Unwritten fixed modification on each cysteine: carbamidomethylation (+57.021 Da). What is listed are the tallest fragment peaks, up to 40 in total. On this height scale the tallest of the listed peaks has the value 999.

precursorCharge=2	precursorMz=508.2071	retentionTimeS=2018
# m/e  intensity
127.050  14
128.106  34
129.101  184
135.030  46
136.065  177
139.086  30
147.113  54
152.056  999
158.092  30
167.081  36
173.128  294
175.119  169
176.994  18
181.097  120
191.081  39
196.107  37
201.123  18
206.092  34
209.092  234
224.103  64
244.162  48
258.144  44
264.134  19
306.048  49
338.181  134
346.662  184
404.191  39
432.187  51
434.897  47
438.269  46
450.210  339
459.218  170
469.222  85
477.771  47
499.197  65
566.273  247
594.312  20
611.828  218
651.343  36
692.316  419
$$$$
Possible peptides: {"QPGS[Phospho]PMYR": "99%"}
Elemental formula: C40H63N12O15PS; Theoretical neutral mass: 1014.3994 Da; Error: +0.2 ppm; Bond coverage: 4 of 7; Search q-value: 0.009; Protein match: Ubiquitin carboxyl-terminal hydrolase 36 (USP36, Q9P275); Location: 868-875; Species: Homo sapiens
Peaks accounted for:
m/z 158.092: y1-NH3
m/z 175.119: y1
m/z 209.092: b2-NH3
m/z 338.181: y2
m/z 346.662: y6-H3PO4++
m/z 459.218: parent-H3PO4++
m/z 469.222: y3
m/z 499.197: parent-H2O++
m/z 566.273: y4
m/z 692.316: y6-H3PO4

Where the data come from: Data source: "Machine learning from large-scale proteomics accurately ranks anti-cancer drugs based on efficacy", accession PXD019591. The analysed material came from Homo sapiens. Conditions of this sample: material: cancer cell line. Digestion: trypsin. Measurements were performed with Q Exactive Plus as the instrument.